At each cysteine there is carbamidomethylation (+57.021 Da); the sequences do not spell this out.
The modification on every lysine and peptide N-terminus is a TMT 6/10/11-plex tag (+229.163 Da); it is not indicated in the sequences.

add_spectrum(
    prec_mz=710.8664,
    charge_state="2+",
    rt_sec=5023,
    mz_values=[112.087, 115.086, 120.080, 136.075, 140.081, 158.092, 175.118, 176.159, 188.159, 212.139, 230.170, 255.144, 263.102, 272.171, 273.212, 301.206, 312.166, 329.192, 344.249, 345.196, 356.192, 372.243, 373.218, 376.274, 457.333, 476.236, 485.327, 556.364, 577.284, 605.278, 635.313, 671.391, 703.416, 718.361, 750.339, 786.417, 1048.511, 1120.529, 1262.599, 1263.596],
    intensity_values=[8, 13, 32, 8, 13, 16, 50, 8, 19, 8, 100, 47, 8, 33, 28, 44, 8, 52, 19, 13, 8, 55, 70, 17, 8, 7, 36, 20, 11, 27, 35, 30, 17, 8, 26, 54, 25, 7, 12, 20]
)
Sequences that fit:
1. AALADDFDTPR (prob. 99%)
Formula: C59[13C]4H98N15[15N]O21
Calculated mass: 1419.7197 Da
Intensity explained: 75%
Bond coverage: 9 of 10
Source protein: Probable cysteine--tRNA ligase, mitochondrial (CARS2, Q9HA77)
Residues: 408-418
Protein's organism: Homo sapiens
Order not shown by the fragments: F7-D8
Ions assigned: 230.170 whole tag | 373.218 y3 | 372.243 b2 | 786.417 b6 | 175.118 y1 | 255.144 y2-NH3 | 301.206 b1 | 485.327 b3 | 635.313 y5 | 272.171 y2 | 120.080 imm(F) | 671.391 b5 | 273.212 a1 | 750.339 y6 | 1048.511 b8 | 556.364 b4 | 344.249 a2 | 158.092 y1-NH3 | 457.333 a3 | 263.102 DF internal | 112.087 imm(R-NH3) | 356.192 y3-NH3 | 1120.529 y10

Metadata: The biological source of the sample is Homo sapiens. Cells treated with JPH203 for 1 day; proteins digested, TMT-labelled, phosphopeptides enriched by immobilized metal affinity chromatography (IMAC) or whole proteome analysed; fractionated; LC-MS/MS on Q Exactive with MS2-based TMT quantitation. The sample: strain: KKU-213; material: biliary tract cancer cells; extract: whole proteome. Digestion: trypsin. Data acquired on Q Exactive.